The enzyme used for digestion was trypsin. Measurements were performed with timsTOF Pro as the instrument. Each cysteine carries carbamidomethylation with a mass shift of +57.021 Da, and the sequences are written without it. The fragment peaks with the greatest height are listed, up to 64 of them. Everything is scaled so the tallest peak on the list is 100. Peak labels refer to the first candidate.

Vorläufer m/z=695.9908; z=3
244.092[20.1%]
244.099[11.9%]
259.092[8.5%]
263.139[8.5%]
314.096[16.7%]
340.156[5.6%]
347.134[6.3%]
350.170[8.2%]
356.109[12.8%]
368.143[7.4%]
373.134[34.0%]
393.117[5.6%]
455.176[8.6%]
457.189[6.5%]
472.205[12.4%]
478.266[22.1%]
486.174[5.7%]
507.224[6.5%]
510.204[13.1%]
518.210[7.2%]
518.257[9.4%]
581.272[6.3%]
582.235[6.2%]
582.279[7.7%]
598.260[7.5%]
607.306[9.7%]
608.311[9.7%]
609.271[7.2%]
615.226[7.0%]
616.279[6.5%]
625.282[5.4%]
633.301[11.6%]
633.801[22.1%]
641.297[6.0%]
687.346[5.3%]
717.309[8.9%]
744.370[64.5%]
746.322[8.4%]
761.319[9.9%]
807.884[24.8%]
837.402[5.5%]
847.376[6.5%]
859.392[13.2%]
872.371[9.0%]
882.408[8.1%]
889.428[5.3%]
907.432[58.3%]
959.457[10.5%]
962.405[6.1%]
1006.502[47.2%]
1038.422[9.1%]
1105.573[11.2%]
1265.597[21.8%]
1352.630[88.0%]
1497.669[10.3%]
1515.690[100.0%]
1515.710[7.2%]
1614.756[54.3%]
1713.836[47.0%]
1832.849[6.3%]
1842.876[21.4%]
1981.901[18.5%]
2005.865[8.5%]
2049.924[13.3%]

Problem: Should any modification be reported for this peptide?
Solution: No, none to report.

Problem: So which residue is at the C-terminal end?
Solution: K, lysine.

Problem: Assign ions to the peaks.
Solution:
mz,ion
244.092,b_2
259.092,int(EE)
263.139,int(VY)
347.134,int(SCV)
350.170,int(VYS)
356.109,b_3-NH3
373.134,b_3
455.176,b_4-NH3
472.205,b_4
478.266,y_4
607.306,y_5
633.301,y_10(2+)
717.309,b_6-NH3
744.370,y_6
807.884,y_13(2+)
889.428,y_7-H2O
907.432,y_7
1006.502,y_8
1105.573,y_9
1265.597,y_10
1352.630,y_11
1497.669,y_12-H2O
1515.690,y_12
1614.756,y_13
1713.836,y_14
1842.876,y_15

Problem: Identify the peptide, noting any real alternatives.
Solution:
1) NEEVVYSCVVYHESMIK | secure

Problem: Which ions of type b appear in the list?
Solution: b2, b3 and b4.

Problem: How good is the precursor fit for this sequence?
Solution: By calculation the m/z is 695.9922, which means an error of -2.0 ppm.